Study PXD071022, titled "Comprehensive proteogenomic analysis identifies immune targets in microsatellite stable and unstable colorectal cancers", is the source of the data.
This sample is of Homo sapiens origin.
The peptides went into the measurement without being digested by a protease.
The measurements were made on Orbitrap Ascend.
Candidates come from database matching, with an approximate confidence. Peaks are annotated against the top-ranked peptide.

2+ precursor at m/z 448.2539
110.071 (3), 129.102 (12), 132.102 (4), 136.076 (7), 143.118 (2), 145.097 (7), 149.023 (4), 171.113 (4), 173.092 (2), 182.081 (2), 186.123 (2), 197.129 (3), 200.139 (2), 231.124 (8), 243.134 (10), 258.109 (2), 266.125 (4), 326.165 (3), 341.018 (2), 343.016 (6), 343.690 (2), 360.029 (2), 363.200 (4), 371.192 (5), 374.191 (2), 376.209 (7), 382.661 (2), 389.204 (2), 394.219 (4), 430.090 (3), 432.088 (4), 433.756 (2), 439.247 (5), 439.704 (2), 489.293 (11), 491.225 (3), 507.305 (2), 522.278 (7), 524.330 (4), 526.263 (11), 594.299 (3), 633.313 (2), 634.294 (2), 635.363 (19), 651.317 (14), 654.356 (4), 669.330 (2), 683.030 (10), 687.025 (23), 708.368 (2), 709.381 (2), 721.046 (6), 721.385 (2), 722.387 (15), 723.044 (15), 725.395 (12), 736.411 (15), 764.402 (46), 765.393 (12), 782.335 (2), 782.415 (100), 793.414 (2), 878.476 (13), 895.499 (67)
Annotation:
132.102: y1
389.204: y3
526.263: y4
654.356: y5
725.395: y6
363.200: y6++
782.415: y7
171.113: b2
507.305: b5
635.363: b6
764.402: b7
243.134: y2-H2O
371.192: y3-H2O
708.368: y6-NH3
765.393: y7-NH3
489.293: b5-H2O
374.191: b7-NH3++
143.118: a2
736.411: a7
439.247: precursor-H2O++
895.499: precursor
200.139: internal AK
258.109: internal QE
266.125: internal HQ
394.219: internal KHQ
110.071: imm(H)
First choice: IGAKHQEL
ID confidence: 0.99
Modified residues: none
Explained intensity: 62%
Bonds covered: 7 of 7
Source protein: Partitioning defective 3 homolog B (PARD3B, Q8TEW8)
Taxon: Homo sapiens
Observed mass: 894.493 Da
Order taken from the database: none